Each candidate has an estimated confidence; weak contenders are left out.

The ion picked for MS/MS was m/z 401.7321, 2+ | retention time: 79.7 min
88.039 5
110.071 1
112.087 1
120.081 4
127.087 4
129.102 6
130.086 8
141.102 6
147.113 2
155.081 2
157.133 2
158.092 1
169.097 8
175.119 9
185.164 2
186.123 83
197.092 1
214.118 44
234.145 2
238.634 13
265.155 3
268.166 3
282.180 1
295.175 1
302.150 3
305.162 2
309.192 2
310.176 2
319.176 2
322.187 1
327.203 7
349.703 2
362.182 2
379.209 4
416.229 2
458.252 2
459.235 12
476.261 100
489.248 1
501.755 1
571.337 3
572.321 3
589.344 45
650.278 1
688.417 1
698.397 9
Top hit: NVIPGFR
Match confidence: 0.99
Other possibilities: none
Elemental formula: C37H59N11O9 | Precursor error: -0.1 ppm | Explained intensity: 84% | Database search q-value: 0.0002 | Residues whose order the peaks leave open: none
Fragment matches: 476.261 -> y4, 186.123 -> a2, 589.344 -> y5, 214.118 -> b2, 238.634 -> y4^2+, 459.235 -> y4-17, 175.119 -> y1, 327.203 -> b3, 120.081 -> F immonium, 127.087 -> int(PG-28), 379.209 -> y3, 268.166 -> int(IPG), 572.321 -> y5-17, 302.150 -> int(PGF), 155.081 -> int(PG), 309.192 -> b3-18, 458.252 -> y4-18, 362.182 -> y3-17, 305.162 -> y2-17, 310.176 -> b3-17, 158.092 -> y1-17, 295.175 -> y5^2+, 322.187 -> y2, 688.417 -> y6, 112.087 -> R-17 immonium, 197.092 -> b2-17

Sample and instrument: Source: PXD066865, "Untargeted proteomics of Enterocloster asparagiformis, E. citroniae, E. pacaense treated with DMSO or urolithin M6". Sample conditions: material: cell lysate; treatment: vehicle (DMSO); time: 4 h. Proteolytic enzyme: trypsin. Mass spectrometer: Orbitrap Fusion.